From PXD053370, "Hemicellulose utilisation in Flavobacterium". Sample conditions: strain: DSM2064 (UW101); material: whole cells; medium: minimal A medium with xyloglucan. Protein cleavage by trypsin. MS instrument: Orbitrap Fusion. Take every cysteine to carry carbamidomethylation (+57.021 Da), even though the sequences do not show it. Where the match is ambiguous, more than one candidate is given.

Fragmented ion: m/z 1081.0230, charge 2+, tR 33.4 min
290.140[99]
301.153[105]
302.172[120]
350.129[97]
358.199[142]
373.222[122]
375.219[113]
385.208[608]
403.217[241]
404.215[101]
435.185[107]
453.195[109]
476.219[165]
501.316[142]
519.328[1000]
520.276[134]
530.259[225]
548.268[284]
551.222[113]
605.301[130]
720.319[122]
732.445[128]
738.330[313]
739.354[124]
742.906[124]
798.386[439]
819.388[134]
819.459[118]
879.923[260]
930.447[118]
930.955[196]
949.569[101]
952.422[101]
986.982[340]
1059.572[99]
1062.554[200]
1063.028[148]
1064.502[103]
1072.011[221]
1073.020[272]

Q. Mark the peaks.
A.
* 519.328 = y4
* 732.445 = y6
* 1062.554 = y9
* 798.386 = y14 2+
* 879.923 = y15 2+
* 930.447 = y16 2+
* 986.982 = y17 2+
* 302.172 = b3
* 403.217 = b4
* 738.330 = b7
* 952.422 = b9
* 501.316 = y4-H2O
* 385.208 = b4-H2O
* 548.268 = b5-H2O
* 720.319 = b7-H2O
* 819.388 = b8-H2O
* 1072.011 = precursor-H2O 2+
* 373.222 = internal-PFK
* 435.185 = internal-YGDV
* 930.955 = y16 2+ isotope

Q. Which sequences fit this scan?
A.
#1 STLTYGDVDFDQSNVPFKK, very high, 99%

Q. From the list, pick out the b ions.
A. b3, b4, b7 and b9.